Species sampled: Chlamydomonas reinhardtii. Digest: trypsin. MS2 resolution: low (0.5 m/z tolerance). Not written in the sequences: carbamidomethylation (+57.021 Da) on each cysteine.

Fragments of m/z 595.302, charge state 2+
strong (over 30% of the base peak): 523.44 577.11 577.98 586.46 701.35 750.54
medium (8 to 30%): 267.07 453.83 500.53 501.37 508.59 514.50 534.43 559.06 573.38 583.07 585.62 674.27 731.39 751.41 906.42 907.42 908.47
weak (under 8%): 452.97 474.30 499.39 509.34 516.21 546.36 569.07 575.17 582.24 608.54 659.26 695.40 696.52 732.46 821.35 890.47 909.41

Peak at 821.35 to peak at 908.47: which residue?
The difference is 87.12, which corresponds to serine (S), residue mass 87.03.

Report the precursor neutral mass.
1188.589 Da, which is the difference m/z − 1.00728 multiplied by 2.

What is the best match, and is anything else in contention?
{"SGHSFTVLGER": "high, 99%"}

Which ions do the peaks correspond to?
474.30: y4+ | 514.50: y9-H2O++ | 516.21: b5+ | 523.44: y9++ | 573.38: y5+ | 586.46: p-H2O++ | 674.27: y6+ | 821.35: y7+ | 890.47: y8-H2O+ | 908.47: y8+ | 909.41: y8+ M+1

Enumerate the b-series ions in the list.
b5.

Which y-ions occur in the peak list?
y4, y5, y6, y7, y8 and y9.